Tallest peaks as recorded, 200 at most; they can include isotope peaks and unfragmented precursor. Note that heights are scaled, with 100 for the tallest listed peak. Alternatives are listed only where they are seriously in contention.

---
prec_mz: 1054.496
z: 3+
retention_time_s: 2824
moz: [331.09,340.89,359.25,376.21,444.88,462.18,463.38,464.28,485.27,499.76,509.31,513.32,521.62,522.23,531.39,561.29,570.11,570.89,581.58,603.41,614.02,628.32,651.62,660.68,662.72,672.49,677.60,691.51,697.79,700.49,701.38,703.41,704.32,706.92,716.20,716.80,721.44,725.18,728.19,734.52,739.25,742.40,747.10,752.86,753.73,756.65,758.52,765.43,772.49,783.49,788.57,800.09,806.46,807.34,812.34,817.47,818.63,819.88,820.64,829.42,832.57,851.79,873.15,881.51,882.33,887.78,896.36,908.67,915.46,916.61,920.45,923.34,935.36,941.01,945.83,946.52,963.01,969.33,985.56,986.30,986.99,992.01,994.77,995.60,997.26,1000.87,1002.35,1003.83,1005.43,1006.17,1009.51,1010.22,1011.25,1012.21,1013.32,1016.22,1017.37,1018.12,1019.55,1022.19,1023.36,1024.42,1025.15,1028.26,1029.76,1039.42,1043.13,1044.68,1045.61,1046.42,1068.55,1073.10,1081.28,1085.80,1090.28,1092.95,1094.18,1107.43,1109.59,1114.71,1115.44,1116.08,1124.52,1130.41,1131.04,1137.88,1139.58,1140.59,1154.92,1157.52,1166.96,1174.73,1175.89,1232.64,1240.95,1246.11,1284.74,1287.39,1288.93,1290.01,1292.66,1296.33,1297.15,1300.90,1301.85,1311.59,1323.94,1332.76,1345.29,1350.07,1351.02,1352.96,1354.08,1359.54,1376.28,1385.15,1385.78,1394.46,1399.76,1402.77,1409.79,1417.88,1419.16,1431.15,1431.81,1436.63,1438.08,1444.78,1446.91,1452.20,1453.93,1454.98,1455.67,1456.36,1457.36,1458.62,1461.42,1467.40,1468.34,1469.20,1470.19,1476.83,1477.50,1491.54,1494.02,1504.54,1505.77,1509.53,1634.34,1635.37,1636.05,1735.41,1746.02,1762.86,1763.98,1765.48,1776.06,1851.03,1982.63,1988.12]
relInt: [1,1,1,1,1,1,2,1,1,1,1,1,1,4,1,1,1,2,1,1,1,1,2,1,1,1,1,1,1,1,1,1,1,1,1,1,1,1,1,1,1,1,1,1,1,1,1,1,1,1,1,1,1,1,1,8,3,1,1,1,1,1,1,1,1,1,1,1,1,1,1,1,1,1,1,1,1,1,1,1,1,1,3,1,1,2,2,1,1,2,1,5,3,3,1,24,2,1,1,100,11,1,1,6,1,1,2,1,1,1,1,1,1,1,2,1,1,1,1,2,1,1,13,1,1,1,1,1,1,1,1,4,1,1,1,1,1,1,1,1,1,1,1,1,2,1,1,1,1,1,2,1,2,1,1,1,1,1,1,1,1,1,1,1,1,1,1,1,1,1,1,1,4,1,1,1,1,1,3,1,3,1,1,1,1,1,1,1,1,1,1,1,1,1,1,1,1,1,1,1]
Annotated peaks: y(16) 2+ (994.77), y(7)-H3PO4 2+ (522.23), y(17)-H3PO4 2+ (1010.22), b(17)-H3PO4 2+ (1124.52), prec-H3PO4 3+ (1022.19)
Putative IDs:
1. [TMT6plex]-EK[TMT6plex]AEEEGGSEEEGSDRS[Phospho]PQESK[TMT6plex]	likely
2. [TMT6plex]-EK[TMT6plex]AEEEGGSEEEGS[Phospho]DRSPQESK[TMT6plex]	unlikely
Too few site-determining ions to place the modification firmly.
Protein match: Neurofilament medium polypeptide (Nefm, P08553)
Measured neutral mass: 3160.466 Da

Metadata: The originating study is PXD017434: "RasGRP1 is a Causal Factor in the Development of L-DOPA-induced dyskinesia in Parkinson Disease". The origin of the sample is Mus musculus. Sample conditions: material: striatum; treatment: L-DOPA; extract: phosphopeptide enrichment (Fe-NTA). Digestion protease: trypsin. Recorded with CID fragmentation (instrument: Orbitrap Fusion). Fragment tolerance: 0.5 m/z.